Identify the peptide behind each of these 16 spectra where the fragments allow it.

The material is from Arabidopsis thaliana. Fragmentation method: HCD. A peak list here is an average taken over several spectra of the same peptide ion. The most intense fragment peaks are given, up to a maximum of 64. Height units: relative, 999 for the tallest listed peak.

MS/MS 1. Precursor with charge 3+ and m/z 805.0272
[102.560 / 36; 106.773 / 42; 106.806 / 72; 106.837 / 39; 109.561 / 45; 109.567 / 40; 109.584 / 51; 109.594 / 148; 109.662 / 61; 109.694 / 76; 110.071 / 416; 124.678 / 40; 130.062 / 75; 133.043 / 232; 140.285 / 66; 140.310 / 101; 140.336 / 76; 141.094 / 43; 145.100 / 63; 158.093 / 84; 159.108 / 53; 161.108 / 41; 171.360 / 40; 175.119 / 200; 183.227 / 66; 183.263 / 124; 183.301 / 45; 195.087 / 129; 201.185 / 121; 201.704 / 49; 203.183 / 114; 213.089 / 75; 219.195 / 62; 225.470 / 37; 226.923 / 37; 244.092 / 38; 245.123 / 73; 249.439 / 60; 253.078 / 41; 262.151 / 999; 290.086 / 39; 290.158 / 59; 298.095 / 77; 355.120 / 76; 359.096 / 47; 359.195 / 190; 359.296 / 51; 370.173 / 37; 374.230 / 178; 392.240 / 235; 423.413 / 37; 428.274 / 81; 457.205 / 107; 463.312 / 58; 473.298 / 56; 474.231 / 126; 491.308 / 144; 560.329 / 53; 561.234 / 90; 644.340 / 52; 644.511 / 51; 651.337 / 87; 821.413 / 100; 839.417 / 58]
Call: (itraq8)-SVC(cam)TSVNEC(cam)MC(cam)HGIPDSR
Reliability: good
Runners-up: none
Modifications: an iTRAQ 8-plex tag on the N-terminus, carbamidomethylation on C3, carbamidomethylation on C9 and carbamidomethylation on C11
Matched intensity: 54%
Annotated peaks:
110.071  imm. H
133.043  imm. C(cam)
158.093  y1-NH3
175.119  y1
195.087  int HG
213.089  int PD
244.092  int NE
245.123  y2-NH3
262.151  y2
298.095  int C(cam)H
355.120  int C(cam)HG
392.240  b1
457.205  y4-NH3
463.312  a2
473.298  b2-H2O
474.231  y4
491.308  b2
644.340  y6
651.337  b3
821.413  b5-H2O
839.417  b5

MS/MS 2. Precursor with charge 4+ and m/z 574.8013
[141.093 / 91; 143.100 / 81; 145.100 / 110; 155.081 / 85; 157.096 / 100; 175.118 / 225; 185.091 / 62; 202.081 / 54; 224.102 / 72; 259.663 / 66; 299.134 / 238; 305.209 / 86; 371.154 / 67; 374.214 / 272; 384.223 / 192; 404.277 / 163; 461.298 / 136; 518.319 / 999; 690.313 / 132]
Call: (itraq8)-VGGPPLPSGGLPGTDNSDQAR
Reliability: good
Runners-up: none
Modifications: an iTRAQ 8-plex tag on the N-terminus
Matched intensity: 81%
Annotated peaks:
155.081  int GP
157.096  int PS-CO
175.118  y1
185.091  int PS
202.081  int NS
299.134  int PSGG
305.209  intact tag
371.154  int PGTD
374.214  y3
404.277  b1
461.298  b2
518.319  b3
690.313  y6

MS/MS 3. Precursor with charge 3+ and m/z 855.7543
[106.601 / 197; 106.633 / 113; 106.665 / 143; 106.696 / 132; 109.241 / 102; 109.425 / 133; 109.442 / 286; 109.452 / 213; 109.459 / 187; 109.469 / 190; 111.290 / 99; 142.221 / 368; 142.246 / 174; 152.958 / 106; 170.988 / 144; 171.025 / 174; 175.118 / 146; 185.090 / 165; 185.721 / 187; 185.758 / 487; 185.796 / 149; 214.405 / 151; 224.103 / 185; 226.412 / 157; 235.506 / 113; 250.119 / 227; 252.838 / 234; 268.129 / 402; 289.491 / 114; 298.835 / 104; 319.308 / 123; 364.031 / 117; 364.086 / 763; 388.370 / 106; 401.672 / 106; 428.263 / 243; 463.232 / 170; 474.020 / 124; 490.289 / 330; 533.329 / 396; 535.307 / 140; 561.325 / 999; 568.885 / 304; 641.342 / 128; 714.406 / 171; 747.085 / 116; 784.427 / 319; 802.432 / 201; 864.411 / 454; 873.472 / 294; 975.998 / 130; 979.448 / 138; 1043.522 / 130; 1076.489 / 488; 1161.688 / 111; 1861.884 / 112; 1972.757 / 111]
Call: (itraq8)-GAGAPGSAPAPSTYPDNSSLSSNR
Reliability: good
Runners-up: none
Modifications: an iTRAQ 8-plex tag on the N-terminus
Matched intensity: 30%
Annotated peaks:
175.118  y1
490.289  b3
533.329  a4
561.325  b4
784.427  b7-H2O
802.432  b7
864.411  y8
873.472  b8
979.448  y9
1076.489  y10

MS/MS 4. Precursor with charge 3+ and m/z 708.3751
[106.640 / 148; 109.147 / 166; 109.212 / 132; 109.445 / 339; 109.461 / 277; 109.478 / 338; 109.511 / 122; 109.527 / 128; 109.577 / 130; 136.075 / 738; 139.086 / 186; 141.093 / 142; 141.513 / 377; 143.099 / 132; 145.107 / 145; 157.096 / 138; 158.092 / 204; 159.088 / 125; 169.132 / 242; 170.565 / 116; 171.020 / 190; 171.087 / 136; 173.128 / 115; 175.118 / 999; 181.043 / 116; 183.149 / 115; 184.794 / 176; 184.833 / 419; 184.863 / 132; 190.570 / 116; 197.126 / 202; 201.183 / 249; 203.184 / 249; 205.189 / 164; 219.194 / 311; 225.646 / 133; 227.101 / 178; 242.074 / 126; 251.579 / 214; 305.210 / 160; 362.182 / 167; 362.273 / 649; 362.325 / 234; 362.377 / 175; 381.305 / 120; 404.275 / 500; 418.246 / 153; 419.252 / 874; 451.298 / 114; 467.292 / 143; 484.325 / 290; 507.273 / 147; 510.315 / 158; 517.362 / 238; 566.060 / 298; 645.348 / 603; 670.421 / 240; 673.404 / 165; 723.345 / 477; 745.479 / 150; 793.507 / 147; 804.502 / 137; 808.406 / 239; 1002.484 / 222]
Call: (itraq8)-NPEYISLGC(cam)DSVPVLR
Reliability: good
Runners-up: none
Modifications: an iTRAQ 8-plex tag on the N-terminus and carbamidomethylation on C9
Matched intensity: 30%
Annotated peaks:
136.075  imm. Y
158.092  y1-NH3
175.118  y1
305.210  intact tag
419.252  b1
467.292  y4-NH3
484.325  y4
645.348  b3
670.421  y6
808.406  b4
1002.484  y9

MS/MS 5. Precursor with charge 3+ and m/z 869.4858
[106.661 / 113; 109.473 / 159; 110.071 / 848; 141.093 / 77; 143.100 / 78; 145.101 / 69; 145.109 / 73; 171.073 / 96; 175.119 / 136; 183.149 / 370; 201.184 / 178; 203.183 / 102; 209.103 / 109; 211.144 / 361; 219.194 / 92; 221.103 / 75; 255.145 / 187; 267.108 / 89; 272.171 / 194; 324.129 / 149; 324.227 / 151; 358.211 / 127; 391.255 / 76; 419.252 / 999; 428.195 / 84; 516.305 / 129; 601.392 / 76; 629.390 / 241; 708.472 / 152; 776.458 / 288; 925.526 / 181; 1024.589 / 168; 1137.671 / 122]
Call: (itraq8)-NPLFIQEHADIVGC(cam)PIILPR
Reliability: firm
Runners-up: none
Modifications: an iTRAQ 8-plex tag on the N-terminus and carbamidomethylation on C14
Matched intensity: 82%
Annotated peaks:
110.071  imm. H
175.119  y1
183.149  int PL-CO
209.103  int HA
211.144  int PL
255.145  y2-NH3
267.108  int EH
272.171  y2
324.129  int HAD
324.227  int PII
358.211  int PLF
391.255  a1
419.252  b1
428.195  int GC(cam)PI
516.305  b2
601.392  a3
629.390  b3
708.472  y6
776.458  b4
925.526  y8
1024.589  y9
1137.671  y10

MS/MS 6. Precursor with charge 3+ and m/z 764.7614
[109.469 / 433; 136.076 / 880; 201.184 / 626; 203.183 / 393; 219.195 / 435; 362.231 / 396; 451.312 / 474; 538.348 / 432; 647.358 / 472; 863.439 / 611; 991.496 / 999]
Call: (itraq8)-GLGDTDQVLAYFAVSK(itraq8)
Reliability: good
Runners-up: none
Modifications: an iTRAQ 8-plex tag on the N-terminus and an iTRAQ 8-plex tag on K16
Matched intensity: 69%
Annotated peaks:
136.076  imm. Y
362.231  b1
451.312  y1
538.348  y2
647.358  b4
863.439  b6
991.496  b7

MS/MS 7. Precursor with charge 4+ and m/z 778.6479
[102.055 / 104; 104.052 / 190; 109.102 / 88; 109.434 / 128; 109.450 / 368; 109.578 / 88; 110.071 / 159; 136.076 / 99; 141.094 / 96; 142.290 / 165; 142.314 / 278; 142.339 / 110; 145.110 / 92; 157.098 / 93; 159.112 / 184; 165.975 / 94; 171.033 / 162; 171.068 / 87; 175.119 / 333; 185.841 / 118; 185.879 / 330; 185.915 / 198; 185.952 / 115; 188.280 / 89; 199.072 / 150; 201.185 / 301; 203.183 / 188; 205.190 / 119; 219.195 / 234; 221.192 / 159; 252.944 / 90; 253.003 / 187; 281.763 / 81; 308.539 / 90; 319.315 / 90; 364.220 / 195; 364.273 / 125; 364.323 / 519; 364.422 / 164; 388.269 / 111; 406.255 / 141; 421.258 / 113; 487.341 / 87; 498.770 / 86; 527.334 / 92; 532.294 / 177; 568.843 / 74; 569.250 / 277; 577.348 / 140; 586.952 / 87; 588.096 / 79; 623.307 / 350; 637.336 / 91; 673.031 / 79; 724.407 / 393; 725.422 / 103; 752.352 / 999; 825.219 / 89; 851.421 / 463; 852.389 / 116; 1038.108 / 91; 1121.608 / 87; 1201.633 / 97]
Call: (itraq8)-TGC(cam)EVMSVSNEDENK(itraq8)VFGVVFR
Reliability: good
Runners-up: none
Modifications: an iTRAQ 8-plex tag on the N-terminus, carbamidomethylation on C3 and an iTRAQ 8-plex tag on K15
Matched intensity: 31%
Annotated peaks:
102.055  imm. E
104.052  imm. M
175.119  y1
406.255  b1
421.258  y3
577.348  y5
623.307  b3
724.407  y6
725.422  y6 iso1
752.352  b4
851.421  b5

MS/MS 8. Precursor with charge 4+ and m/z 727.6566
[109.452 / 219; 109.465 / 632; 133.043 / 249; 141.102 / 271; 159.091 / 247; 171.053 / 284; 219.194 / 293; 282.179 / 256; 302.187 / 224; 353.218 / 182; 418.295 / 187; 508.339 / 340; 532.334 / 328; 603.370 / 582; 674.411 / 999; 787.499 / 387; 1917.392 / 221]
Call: (itraq8)-LNAAIC(cam)C(cam)APALALGTWGLLEGK(itraq8)
Reliability: good
Runners-up: none
Modifications: an iTRAQ 8-plex tag on the N-terminus, carbamidomethylation on C6, carbamidomethylation on C7 and an iTRAQ 8-plex tag on K22
Matched intensity: 64%
Annotated peaks:
133.043  imm. C(cam)
159.091  imm. W
282.179  int PAL
353.218  int APAL
418.295  b1
508.339  y2
532.334  b2
603.370  b3
674.411  b4
787.499  b5

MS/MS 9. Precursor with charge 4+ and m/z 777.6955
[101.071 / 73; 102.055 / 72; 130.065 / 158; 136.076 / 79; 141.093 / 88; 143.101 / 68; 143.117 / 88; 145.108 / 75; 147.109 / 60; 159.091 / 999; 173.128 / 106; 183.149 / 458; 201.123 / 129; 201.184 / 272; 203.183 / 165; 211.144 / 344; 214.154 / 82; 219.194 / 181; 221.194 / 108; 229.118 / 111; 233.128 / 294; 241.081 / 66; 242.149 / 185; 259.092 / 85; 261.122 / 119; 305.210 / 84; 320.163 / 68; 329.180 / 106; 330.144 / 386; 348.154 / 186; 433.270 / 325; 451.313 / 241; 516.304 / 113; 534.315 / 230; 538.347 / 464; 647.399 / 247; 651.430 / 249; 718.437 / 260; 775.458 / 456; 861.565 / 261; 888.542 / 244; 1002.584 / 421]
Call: (itraq8)-QTLAGLNPYSIQLVEEWPLISK(itraq8)
Reliability: firm
Runners-up: none
Modifications: an iTRAQ 8-plex tag on the N-terminus and an iTRAQ 8-plex tag on K22
Matched intensity: 85%
Annotated peaks:
101.071  imm. Q
102.055  imm. E
136.076  imm. Y
159.091  imm. W
173.128  int SI-CO
183.149  int PL-CO
201.123  int SI
211.144  int PL
214.154  int IQ-CO
229.118  int VE
233.128  int PY-CO
241.081  int EE-H2O
242.149  int IQ
259.092  int EE
261.122  int PY
305.210  intact tag
329.180  int SIQ
330.144  int PYS-H2O
348.154  int PYS
433.270  b1
451.313  y1
516.304  b2-H2O
534.315  b2
538.347  y2
647.399  b3
651.430  y3
718.437  b4
775.458  b5
861.565  y5
888.542  b6
1002.584  b7

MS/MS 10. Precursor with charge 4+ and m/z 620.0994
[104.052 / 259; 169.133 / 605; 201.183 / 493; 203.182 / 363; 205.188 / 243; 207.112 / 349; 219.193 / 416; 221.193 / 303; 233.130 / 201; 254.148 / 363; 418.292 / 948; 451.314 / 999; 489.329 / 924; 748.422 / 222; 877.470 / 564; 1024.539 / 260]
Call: (itraq8)-LAMQEFM(ox)ILPVGAASFK(itraq8)
Reliability: good
Runners-up: none
Modifications: an iTRAQ 8-plex tag on the N-terminus, oxidation on M7 and an iTRAQ 8-plex tag on K17
Matched intensity: 60%
Annotated peaks:
104.052  imm. M
254.148  int PVG
418.292  b1
451.314  y1
489.329  b2
748.422  b4
877.470  b5
1024.539  b6

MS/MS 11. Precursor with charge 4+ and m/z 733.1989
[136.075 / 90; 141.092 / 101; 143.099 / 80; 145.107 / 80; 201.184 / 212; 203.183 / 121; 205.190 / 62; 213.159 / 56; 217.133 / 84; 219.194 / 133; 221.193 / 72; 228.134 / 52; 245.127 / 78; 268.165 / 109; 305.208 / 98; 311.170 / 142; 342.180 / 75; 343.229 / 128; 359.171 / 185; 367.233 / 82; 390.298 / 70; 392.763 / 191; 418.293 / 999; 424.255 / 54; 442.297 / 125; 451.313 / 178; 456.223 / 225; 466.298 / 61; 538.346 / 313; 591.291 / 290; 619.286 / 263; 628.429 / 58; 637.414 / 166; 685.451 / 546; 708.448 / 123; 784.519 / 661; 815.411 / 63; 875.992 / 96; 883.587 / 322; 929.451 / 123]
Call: (itraq8)-IPLGVVLAIPPFNYPVNLAVSK(itraq8)
Reliability: good
Runners-up: none
Modifications: an iTRAQ 8-plex tag on the N-terminus and an iTRAQ 8-plex tag on K22
Matched intensity: 73%
Annotated peaks:
136.075  imm. Y
213.159  int VL
217.133  int PF-CO
228.134  int NL
245.127  int PF
268.165  int PLG
305.208  intact tag
311.170  int PVN
342.180  int PPF
359.171  int PFN
367.233  int PLGV
390.298  a1
418.293  b1
424.255  int PVNL
451.313  y1
456.223  int PPFN
466.298  int PLGVV
538.346  y2
619.286  int PPFNY
628.429  b3
637.414  y3
685.451  b4
708.448  y4
784.519  b5
883.587  b6

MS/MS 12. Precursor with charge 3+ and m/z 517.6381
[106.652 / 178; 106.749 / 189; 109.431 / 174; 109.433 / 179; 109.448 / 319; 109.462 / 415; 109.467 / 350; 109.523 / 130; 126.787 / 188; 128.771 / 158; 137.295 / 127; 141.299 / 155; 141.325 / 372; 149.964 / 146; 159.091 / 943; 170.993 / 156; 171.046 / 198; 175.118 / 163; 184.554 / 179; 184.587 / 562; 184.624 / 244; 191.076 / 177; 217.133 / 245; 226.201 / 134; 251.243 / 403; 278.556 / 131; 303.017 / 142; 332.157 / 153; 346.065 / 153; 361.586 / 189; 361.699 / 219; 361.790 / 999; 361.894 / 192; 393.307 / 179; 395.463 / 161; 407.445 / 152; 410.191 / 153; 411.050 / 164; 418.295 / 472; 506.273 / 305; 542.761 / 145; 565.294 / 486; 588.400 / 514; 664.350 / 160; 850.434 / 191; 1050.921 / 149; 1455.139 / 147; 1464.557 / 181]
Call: (itraq8)-LLGIWASPFSR
Reliability: firm
Runners-up: none
Modifications: an iTRAQ 8-plex tag on the N-terminus
Matched intensity: 24%
Annotated peaks:
159.091  imm. W
175.118  y1
332.157  int SPF
418.295  b1
506.273  y4
588.400  b3
664.350  y6
850.434  y7

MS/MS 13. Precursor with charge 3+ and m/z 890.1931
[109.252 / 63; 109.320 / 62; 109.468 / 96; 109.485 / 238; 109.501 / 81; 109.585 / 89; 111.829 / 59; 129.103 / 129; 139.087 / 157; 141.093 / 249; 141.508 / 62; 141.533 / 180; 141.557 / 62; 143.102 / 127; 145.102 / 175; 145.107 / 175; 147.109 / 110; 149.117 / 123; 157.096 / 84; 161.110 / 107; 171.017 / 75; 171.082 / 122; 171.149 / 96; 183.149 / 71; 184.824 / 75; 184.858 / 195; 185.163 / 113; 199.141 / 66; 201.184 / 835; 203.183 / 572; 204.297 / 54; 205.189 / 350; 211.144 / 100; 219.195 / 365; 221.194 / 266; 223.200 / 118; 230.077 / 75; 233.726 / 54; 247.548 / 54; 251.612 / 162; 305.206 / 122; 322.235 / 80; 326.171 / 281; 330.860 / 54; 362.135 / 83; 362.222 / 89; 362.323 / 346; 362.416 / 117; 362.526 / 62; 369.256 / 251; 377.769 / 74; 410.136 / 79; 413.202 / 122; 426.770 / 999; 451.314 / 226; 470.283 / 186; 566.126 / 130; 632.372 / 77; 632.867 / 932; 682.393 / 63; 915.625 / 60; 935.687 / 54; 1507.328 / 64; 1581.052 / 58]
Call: (itraq8)-K(itraq8)DSPLDVVVINDTGGVK(itraq8)
Reliability: fair
Runners-up: (itraq8)-K(itraq8)DSPLDIIAINDTGGVK(itraq8), speculative
More than one peptide fits the precursor and some of the fragments.
Annotated peaks under the best match:
305.206  intact tag
326.171  int PLD
369.256  b1²⁺
413.202  int DSPL
426.770  b2²⁺
451.314  y1
470.283  b3²⁺
632.867  b6²⁺
682.393  b7²⁺

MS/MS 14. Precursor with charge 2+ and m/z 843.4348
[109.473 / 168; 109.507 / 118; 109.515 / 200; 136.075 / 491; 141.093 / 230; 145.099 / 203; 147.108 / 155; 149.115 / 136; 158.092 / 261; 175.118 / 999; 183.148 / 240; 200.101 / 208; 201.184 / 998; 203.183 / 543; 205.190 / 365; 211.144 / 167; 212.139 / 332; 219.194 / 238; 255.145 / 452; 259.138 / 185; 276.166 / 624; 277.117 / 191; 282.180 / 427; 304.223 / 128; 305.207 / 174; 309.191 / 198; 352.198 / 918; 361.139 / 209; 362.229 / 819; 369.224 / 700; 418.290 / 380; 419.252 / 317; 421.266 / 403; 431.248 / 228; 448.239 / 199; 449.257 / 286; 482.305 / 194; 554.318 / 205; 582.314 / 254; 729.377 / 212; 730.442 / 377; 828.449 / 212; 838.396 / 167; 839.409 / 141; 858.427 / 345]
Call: (itraq8)-GGYFEMTNLPPR
Reliability: tentative
Runners-up: (itraq8)-GGYFEMTNIPPR, tentative
The I/L forms fit the peaks equally well.
Annotated peaks under the best match:
136.075  imm. Y
158.092  y1-NH3
175.118  y1
183.148  int LP-CO
211.144  int LP
255.145  y2-NH3
277.117  int FE
305.207  intact tag
352.198  y3-NH3
362.229  b1
369.224  y3
419.252  b2
482.305  y4
554.318  a3
582.314  b3
729.377  b4
828.449  y7
858.427  b5

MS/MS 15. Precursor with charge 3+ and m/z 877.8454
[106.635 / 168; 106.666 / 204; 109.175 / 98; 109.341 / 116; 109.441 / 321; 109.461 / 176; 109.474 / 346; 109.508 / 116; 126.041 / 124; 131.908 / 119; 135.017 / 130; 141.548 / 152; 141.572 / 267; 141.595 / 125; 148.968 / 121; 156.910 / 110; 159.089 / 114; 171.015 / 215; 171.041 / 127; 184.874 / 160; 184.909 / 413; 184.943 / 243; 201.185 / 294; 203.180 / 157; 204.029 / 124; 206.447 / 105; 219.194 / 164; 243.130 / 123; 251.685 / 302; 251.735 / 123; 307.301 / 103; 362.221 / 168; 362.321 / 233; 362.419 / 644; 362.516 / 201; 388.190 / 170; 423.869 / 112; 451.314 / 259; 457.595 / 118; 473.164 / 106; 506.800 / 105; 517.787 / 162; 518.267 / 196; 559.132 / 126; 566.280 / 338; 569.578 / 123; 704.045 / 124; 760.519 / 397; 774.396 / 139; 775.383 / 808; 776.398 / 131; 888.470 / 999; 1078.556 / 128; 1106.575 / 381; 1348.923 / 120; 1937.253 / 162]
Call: (itraq8)-GGSPGDLFAVIEVIPDPVLK(itraq8)
Reliability: good
Runners-up: none
Modifications: an iTRAQ 8-plex tag on the N-terminus and an iTRAQ 8-plex tag on K20
Matched intensity: 25%
Annotated peaks:
451.314  y1
760.519  y4
775.383  b6
776.398  b6 iso1
888.470  b7
1106.575  b9

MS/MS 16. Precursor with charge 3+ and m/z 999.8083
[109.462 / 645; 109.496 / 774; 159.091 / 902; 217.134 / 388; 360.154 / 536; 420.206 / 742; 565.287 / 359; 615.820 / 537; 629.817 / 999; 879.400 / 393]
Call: (itraq8)-DRPNPSTGEWFPAPFDASSVDNMR
Reliability: tentative
Runners-up: none
Annotated peaks:
159.091  imm. W
360.154  int PFD
420.206  y3
565.287  b8²⁺
629.817  b9²⁺
879.400  y8